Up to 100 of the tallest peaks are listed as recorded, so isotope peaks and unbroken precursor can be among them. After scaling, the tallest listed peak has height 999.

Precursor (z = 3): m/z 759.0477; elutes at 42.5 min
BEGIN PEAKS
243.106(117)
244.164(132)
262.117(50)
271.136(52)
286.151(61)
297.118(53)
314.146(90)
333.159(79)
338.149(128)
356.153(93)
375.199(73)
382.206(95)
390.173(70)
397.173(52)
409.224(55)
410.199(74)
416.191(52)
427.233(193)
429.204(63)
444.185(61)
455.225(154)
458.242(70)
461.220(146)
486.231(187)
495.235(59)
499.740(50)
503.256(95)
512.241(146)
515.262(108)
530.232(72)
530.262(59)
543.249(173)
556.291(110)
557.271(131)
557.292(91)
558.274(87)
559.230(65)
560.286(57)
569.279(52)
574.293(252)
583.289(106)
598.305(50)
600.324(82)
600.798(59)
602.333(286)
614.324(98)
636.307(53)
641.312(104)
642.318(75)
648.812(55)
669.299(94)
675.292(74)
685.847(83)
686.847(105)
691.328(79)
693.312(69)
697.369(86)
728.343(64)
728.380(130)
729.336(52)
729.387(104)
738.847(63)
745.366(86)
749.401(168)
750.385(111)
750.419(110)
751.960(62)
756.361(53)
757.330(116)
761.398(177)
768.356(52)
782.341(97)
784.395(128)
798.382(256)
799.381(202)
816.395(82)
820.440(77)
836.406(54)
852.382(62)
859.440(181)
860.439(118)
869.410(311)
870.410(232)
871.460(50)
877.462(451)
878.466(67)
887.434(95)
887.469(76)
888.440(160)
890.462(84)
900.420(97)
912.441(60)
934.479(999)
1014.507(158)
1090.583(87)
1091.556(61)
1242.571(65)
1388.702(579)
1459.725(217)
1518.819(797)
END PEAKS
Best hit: GANAFLNGAAPGGSGVGGAFNLMPK
Probability correct: 99%
Formula: C100H155N29O30S; Calculated monoisotopic mass: 2274.1215 Da; Share of listed intensity explained: 50%; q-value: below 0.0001; Source protein: TonB-dependent receptor (CCNA_03023, A0A0H3CAJ6); Residues: 152-176; Order taken from the database: G1-N3, N7-G8, P11-S14, N21-L22, P24-K25
Interpreted peaks:
934.479  y9
1388.702  y15
877.462  y8
869.410  b10-H2O
602.333  y5
798.382  b9-H2O
574.293  b6
870.410  b10-H2O iso1
1459.725  y16
799.381  b9-H2O iso1
859.440  a10
749.401  y6
455.225  internal-PGGSGV
461.220  b5
244.164  y2
557.271  b6-NH3
860.439  a10 iso1
243.106  b3
556.291  b6-H2O
887.434  b10
356.153  internal-PGGSG
314.146  b4
558.274  b6-NH3 iso1
1090.583  y11
745.366  b8
685.847  y15-H2O²⁺
816.395  b9
820.440  y7
375.199  y3
878.466  y8 iso1
1242.571  b15
728.343  b8-NH3
286.151  a4
444.185  b5-NH3
297.118  b4-NH3
262.117  internal-FN

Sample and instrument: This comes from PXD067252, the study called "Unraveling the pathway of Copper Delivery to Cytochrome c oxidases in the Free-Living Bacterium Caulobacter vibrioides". Source species: Caulobacter vibrioides NA1000. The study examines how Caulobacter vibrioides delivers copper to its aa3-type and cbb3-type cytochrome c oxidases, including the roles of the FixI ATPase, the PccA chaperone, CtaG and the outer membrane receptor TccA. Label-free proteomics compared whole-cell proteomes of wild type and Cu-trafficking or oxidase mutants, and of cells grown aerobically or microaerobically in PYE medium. Sample details: strain: NA1000; material: whole cells. For digestion, trypsin was used. The peptides were measured on timsTOF Pro.